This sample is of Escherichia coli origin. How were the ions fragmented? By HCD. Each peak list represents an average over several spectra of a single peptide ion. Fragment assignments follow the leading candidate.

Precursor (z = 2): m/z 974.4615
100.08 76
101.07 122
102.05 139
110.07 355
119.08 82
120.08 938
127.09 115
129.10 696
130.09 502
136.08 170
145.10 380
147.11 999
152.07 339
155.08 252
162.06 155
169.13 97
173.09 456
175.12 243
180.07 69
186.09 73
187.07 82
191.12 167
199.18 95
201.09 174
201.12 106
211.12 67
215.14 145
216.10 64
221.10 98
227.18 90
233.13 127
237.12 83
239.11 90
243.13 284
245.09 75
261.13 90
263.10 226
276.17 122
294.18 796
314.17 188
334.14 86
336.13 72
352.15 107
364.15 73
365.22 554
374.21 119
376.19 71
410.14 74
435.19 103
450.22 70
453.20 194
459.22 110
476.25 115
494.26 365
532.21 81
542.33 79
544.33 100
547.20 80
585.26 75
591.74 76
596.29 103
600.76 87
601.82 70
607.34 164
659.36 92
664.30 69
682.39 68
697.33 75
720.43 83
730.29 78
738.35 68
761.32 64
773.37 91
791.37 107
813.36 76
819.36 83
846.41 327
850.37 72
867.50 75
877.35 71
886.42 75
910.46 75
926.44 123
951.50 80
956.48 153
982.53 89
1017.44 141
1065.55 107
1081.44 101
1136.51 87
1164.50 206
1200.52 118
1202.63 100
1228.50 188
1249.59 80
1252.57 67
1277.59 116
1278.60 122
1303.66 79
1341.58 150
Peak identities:
147.11: y1
120.08: Imm-F
294.18: y2
129.10: y1-H2O
365.22: y3
130.09: y1-NH3
173.09: b2
145.10: a2
494.26: y4
110.07: Imm-H
243.13: int. IE
155.08: b2-H2O
263.10: int. DF
1164.50: b10-CH4SO
453.20: b4
1228.50: b10
314.17: int. IEA
201.09: int. EA
136.08: Imm-Y
607.34: y5
1341.58: b11
215.14: int. IE-CO
1017.44: b9-CH4SO
102.05: Imm-E
1278.60: b11-CH4SO M+1
276.17: y2-H2O
101.07: Imm-Q
1277.59: b11-CH4SO
476.25: y4-H2O
791.37: a7
1065.55: y9-CH4SO
352.15: b3
435.19: b4-H2O
1081.44: b9
1202.63: y10-CH4SO
221.10: int. TH-H2O
199.18: int. II-CO
227.18: int. II
239.11: int. TH
982.53: y8
334.14: b3-H2O
819.36: b7
720.43: y6
532.21: b9-H2O²⁺
1249.59: y10-NH3
547.20: int. HM[Oxidation]DF
1303.66: y11-CH4SO
867.50: y7
410.14: int. M[Oxidation]DF
376.19: int. DFI
664.30: b6-H2O
211.12: int. TH-CO
Likeliest peptide: ATY[Oxidation]TQTHM[Oxidation]DFIIEAFK (99%)
PTMs: oxidation on Y3 and oxidation on M8; Monoisotopic mass: 1946.9084 Da; Backbone bonds with an ion: 12 of 15; Protein's organism: Escherichia coli; Residues whose order the peaks leave open: A1-T2, Q5-H7